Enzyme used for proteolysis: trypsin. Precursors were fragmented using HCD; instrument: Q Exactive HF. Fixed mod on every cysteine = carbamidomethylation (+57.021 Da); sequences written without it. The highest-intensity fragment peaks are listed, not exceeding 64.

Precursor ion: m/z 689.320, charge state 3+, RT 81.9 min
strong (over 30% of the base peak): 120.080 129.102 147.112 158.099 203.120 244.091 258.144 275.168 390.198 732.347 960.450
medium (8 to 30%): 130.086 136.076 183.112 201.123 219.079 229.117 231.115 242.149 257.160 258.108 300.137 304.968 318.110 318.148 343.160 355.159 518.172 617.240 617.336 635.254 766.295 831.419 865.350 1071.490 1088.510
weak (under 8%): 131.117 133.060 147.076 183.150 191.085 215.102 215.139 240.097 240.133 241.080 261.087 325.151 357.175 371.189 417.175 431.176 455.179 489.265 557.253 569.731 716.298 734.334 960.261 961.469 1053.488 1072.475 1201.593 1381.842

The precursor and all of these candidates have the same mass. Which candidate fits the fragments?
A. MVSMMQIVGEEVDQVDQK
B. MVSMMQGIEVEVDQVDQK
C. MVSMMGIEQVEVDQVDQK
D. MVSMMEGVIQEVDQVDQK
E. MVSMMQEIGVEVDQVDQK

D, i.e. MVSMMEGVIQEVDQVDQK. The number of matched b and y ions is 10 for A, 10 for B, 10 for C, 14 for D and 10 for E.

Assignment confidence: 99%
Peaks accounted for:
y1-H2O: 129.102
y1-NH3: 130.086
y1: 147.112
int(SM-CO): 191.085
int(EV-CO): 201.123
a2: 203.120
int(VD): 215.102
int(SM): 219.079
int(EV): 229.117
b2: 231.115
int(QE-H2O): 240.097
int(IQ): 242.149
int(DQ): 244.091
y2-H2O: 257.160
int(QE): 258.108
y2-NH3: 258.144
int(ME): 261.087
y2: 275.168
b3-H2O: 300.137
int(MEG): 318.110
b3: 318.148
int(VDQ): 343.160
int(QEV): 357.175
int(IQE): 371.189
y3: 390.198
int(MEGV): 417.175
b4-H2O: 431.176
y4: 489.265
y5: 617.336
y6: 732.347
b7: 766.295
y7: 831.419
b8: 865.350
y8: 960.450
y9-NH3: 1071.490
y9: 1088.510
y10: 1201.593